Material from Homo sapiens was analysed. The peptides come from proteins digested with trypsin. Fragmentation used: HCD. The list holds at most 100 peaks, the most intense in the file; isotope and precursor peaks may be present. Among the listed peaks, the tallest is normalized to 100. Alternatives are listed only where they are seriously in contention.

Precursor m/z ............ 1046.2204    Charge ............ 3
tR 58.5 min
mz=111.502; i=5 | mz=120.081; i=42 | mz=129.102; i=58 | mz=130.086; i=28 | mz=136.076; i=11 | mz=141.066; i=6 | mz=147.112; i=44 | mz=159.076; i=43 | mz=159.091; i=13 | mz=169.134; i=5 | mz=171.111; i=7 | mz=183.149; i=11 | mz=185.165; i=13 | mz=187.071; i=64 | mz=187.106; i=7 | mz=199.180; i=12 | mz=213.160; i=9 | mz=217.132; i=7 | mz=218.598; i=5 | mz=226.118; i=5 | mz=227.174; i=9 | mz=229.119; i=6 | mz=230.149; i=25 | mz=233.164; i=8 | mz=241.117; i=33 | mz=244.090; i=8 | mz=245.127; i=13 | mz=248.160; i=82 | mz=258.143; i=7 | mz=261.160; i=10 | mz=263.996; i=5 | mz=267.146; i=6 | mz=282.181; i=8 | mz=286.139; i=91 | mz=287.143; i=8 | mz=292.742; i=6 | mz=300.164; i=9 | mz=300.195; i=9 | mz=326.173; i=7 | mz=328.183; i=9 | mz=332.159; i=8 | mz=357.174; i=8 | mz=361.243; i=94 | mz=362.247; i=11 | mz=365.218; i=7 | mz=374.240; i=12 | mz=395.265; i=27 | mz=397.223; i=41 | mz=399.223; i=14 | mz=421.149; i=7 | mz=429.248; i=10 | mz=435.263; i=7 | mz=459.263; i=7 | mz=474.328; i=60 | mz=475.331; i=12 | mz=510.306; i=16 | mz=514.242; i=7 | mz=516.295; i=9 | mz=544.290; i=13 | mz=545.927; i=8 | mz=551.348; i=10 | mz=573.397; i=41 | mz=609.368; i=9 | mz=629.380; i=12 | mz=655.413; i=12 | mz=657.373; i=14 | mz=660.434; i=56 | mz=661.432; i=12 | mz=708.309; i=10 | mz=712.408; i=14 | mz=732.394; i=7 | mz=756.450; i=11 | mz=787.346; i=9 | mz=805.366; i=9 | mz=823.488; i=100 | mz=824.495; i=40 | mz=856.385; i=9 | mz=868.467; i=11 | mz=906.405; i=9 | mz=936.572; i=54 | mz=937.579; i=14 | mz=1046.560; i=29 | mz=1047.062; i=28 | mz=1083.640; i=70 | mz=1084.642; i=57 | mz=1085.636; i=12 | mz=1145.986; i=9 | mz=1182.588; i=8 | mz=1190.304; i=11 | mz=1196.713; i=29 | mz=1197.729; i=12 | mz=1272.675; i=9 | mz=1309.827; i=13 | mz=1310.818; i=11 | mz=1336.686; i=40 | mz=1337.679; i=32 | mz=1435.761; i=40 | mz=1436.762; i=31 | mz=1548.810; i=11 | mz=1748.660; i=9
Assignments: y1 +K (147.112) | y2 +T (248.160) | y3 +L (361.243) | y4 +L (474.328) | y5 +V (573.397) | y6 +S (660.434) | y7 +Y (823.488) | y8 +L (936.572) | y9 +F (1083.640) | y10 +L (1196.713) | y11++ +L (655.413) | b2 +DA (187.071) | b3 +V (286.139) | b4 +L (399.223) | b5 +D (514.242) | b7 +QY (805.366) | y1-H2O (129.102) | y1-NH3 (130.086) | y2-H2O (230.149) | a2 (159.076) | a3 (258.143) | int(AV) (171.111) | int(VL-CO) (185.165) | int(SV) (187.106) | int(LL-CO) (199.180) | int(VL) (213.160) | int(LL) (227.174) | int(LD) (229.119) | int(LF-CO) (233.164) | int(DQ) (244.090) | int(LF) (261.160) | int(GNK) (300.164) | int(LDQ) (357.174) | int(LLF) (374.240) | imm(F) (120.081) | imm(Y) (136.076) | imm(W) (159.091) | b3 13C (287.143) | y3 13C (362.247) | y4 13C (475.331) | y6 13C (661.432) | y7 13C (824.495) | y8 13C (937.579) | y9 13C (1084.642) | y9 13C2 (1085.636)
ID: DAVLDQYSM[+15.9949]WGNKFGVLLFLYSVLLTK
P(correct): 99%
Mods: oxidation on M9 | Matched intensity: 65% | Protein match: Ubiquitin carboxyl-terminal hydrolase MINDY-3 (MINDY3, Q9H8M7) | Residues: 166-192